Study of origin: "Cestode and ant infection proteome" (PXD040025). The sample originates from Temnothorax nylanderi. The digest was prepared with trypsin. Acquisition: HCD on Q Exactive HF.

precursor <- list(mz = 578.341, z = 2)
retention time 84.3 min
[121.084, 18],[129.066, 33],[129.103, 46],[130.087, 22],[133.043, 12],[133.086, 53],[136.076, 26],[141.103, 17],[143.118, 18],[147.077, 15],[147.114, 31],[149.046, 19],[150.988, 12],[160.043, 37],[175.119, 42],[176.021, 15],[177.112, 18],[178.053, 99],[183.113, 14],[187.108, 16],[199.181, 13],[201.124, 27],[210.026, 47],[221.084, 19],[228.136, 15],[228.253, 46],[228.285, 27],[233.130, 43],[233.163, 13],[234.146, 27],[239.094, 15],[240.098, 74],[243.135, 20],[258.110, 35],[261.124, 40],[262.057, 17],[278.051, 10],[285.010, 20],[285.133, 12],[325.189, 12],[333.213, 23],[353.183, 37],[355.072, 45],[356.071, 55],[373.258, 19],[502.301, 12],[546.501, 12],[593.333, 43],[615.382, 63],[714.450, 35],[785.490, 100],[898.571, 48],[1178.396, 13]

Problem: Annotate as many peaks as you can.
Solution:
m/z 175.119: y1
m/z 240.098: b2-H2O
m/z 258.110: b2
m/z 353.183: b3-H2O
m/z 373.258: y3
m/z 502.301: y4
m/z 615.382: y5
m/z 714.450: y6
m/z 785.490: y7
m/z 898.571: y8

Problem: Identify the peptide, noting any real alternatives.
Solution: EQIAVLEVVR [99%]

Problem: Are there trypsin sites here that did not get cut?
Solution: None present.